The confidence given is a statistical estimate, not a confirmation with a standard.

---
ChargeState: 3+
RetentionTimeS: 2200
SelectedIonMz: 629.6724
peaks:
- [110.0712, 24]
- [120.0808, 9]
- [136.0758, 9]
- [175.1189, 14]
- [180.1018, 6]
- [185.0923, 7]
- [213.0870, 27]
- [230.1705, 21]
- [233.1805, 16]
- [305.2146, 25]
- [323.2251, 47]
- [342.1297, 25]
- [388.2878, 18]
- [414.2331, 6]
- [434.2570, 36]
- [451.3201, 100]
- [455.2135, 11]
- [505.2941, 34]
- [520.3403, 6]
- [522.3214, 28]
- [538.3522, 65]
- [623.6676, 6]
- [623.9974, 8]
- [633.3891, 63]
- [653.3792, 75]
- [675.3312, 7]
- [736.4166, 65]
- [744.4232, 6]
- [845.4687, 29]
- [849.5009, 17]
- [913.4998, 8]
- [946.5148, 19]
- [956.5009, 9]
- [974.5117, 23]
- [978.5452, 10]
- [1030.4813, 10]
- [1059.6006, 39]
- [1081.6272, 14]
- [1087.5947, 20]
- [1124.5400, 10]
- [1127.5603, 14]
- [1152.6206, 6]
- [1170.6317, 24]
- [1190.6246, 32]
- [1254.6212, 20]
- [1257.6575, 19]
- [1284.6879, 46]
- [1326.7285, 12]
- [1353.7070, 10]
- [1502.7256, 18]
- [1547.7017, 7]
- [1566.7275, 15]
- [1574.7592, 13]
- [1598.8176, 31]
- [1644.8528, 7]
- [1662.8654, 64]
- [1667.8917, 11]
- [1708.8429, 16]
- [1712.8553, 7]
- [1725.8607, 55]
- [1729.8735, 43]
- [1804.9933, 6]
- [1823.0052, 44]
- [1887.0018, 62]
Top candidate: EAK[TMTpro]PDELM[Oxidation]DSK[TMTpro] - very strong, 99%
Modifications: a TMTpro tag on K3, oxidation on M8 and a TMTpro tag on K11
Backbone bonds with an ion: 7 of 10
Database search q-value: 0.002
Protein match: Vesicle-associated membrane protein-associated protein A (Vapa, Q9Z270)
Position in protein: 115-125
Observed mass: 1885.995 Da
Assigned peaks: {"305.2146": "whole tag", "342.1297": "int(PDE)", "414.2331": "b5-H2O(2+)", "451.3201": "y1", "455.2135": "int(PDEL)", "520.3403": "y2-H2O", "538.3522": "y2", "623.6676": "parent-H2O(3+)", "623.9974": "parent-NH3(3+)", "633.3891": "b3", "653.3792": "y3", "675.3312": "b9(2+)", "736.4166": "y4-CH4SO", "845.4687": "b5", "849.5009": "y5-CH4SO", "913.4998": "y5", "946.5148": "a6", "956.5009": "b6-H2O", "974.5117": "b6", "978.5452": "y6-CH4SO", "1059.6006": "a7", "1087.5947": "b7", "1170.6317": "b8-CH4SO", "1190.6246": "y8-CH4SO", "1254.6212": "y8", "1887.0018": "parent"}

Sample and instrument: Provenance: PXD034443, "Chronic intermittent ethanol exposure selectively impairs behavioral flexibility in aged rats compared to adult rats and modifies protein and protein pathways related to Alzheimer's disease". The biological source of the sample is Rattus norvegicus. Sample conditions: material: hippocampus; time: young adult (8 weeks old at start); tmt mix: ethanol gavage and water gavage rats; fraction: 12. The protease used was trypsin. Measurements were performed with Q Exactive HF as the instrument.